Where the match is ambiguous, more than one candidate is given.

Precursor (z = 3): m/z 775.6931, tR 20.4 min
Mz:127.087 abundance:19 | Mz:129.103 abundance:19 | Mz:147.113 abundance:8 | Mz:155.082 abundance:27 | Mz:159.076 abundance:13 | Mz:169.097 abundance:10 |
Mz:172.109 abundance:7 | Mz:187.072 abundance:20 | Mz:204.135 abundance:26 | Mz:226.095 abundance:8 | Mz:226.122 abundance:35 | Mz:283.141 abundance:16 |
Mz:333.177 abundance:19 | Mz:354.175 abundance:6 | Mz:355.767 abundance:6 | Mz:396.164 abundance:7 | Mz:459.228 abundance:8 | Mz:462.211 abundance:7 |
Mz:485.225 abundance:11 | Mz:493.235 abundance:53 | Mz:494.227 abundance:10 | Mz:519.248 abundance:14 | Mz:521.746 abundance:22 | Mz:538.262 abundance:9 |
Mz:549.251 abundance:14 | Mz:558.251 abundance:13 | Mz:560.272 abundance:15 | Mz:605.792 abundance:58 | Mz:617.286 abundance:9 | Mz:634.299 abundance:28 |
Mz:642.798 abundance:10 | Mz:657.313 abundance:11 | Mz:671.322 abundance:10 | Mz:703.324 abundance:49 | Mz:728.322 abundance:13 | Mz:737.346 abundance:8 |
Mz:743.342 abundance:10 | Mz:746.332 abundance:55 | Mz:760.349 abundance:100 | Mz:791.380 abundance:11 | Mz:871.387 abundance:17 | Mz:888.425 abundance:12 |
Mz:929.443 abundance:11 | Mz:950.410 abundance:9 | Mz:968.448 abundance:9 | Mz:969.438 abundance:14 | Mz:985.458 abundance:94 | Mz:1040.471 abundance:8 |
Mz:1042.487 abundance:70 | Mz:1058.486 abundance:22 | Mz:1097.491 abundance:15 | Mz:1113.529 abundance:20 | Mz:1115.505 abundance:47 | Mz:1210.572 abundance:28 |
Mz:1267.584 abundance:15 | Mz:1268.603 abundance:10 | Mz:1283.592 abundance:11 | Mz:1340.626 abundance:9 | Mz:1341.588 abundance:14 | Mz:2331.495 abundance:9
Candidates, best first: {"GETGSKGEPGSAGPAGPQGPSGEEGK": "secure, 99%"}
Mods: none; Elemental formula: C94H149N29O40; Precursor mass error: +2.5 ppm; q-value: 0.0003; Protein: Collagen alpha-2(I) chain (COL1A2, A0ABM5GML4); Location: 336-361; Species: Pogona vitticeps; Neutral mass: 2324.057 Da
Peak annotations: 760.349 y8+; 985.458 y10+; 1042.487 y11+; 605.792 y13++; 746.332 b8+; 493.235 y10++; 703.324 y7+; 1115.505 b13+; 226.122 internal-PQ; 634.299 y14++; 1210.572 y13+; 155.082 internal-PG; 204.135 y2+; 1058.486 b12+; 521.746 y11++; 187.072 b2+; 1113.529 y12+; 129.103 y1-H2O+; 127.087 internal-PG-CO; 333.177 y3+; 871.387 y9-NH3+; 283.141 internal-GPQ; 1097.491 b13-H2O+; 560.272 b6+; 1267.584 y14+; 519.248 y5+; 549.251 b13-H2O++; 969.438 b11-H2O+; 728.322 b8-H2O+; 558.251 b13++; 159.076 a2+; 485.225 b11-H2O++; 1283.592 b15+; 169.097 internal-PA; 494.227 b11++; 1340.626 b16+; 968.448 y10-NH3+; 617.286 b7+; 1040.471 b12-H2O+; 147.113 y1+; 462.211 y4+

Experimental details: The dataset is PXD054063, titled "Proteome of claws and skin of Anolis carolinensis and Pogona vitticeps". Species in the dataset: Anolis carolinensis and Pogona vitticeps. Conditions of this sample: material: back skin. Proteins were subjected to digestion with trypsin. The instrument in this experiment was Orbitrap Exploris 480; ions were fragmented by HCD.